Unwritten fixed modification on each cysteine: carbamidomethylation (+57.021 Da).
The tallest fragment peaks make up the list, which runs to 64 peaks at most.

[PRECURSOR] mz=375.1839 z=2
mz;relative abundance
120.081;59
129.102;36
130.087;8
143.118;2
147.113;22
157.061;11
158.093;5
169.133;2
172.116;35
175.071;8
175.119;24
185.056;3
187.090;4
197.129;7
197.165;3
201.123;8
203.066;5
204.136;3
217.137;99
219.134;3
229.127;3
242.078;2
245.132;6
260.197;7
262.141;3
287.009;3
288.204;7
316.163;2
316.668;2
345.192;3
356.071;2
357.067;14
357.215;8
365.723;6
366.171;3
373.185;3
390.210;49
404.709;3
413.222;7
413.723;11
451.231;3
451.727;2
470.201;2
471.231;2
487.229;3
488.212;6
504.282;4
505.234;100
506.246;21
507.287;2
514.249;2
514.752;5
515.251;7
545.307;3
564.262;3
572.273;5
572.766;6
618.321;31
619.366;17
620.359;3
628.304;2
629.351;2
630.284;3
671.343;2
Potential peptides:
1) MIDGSAR, fairly confident, 95%
Calculated mass: 748.3538 Da
Precursor error: -0.7 ppm
Residues the ladder does not order: G4-A6
Annotation: y1-NH3 = 158.09, y1 = 175.12, a2 = 217.14, y2-NH3 = 229.13, b2 = 245.13, y3-NH3 = 316.16, y4-NH3 = 373.19, y4 = 390.21, y5-H2O = 487.23, y5-NH3 = 488.21, y5 = 505.23, y6 = 618.32

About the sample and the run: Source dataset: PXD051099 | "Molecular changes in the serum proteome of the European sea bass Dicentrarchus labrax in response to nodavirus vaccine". The sample was prepared from Dicentrarchus labrax. Recorded for this sample: material: blood serum. Proteins were digested with trypsin. These spectra were measured on Orbitrap Exploris 480.